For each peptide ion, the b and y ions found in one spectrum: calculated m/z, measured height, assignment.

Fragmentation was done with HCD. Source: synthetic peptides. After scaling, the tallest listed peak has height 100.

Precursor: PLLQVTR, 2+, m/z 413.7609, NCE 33
175.119: 28.0 "y1"
211.144: 31.5 "b2"
252.150: 1.7 "y4++"
276.167: 4.3 "y2"
308.692: 1.5 "y5++"
324.228: 4.5 "b3"
375.235: 14.7 "y3"
503.294: 37.5 "y4"
616.378: 100.0 "y5"
729.462: 61.9 "y6"

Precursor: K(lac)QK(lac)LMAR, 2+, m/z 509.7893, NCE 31
175.119: 53.4 "y1"
246.156: 22.5 "y2"
321.695: 0.3 "b4++"
329.182: 39.3 "b2"
345.702: 1.3 "y5++"
377.197: 27.8 "y3"
409.731: 6.4 "y6++"
490.281: 38.6 "y4"
529.298: 24.7 "b3"
642.382: 5.9 "b4"
690.397: 100.0 "y5"
818.455: 31.7 "y6"
844.460: 1.4 "b6"

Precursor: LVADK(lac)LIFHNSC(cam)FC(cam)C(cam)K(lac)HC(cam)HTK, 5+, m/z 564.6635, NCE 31
147.113: 46.7 "y1"
213.160: 45.1 "b2"
248.160: 26.5 "y2"
284.197: 6.2 "b3"
356.716: 3.2 "b6++"
385.219: 15.1 "y3"
399.224: 100.0 "b4"
593.285: 70.8 "b14+++"
599.340: 22.1 "b5"
655.859: 0.6 "b11++"
682.309: 7.8 "y5"
703.295: 4.7 "y15+++"
712.424: 7.1 "b6"
713.334: 0.9 "b16+++"
924.363: 4.2 "y13++"
997.897: 22.2 "y14++"
1110.982: 7.3 "y16++"
1268.553: 1.2 "y18++"
1310.710: 0.9 "b11"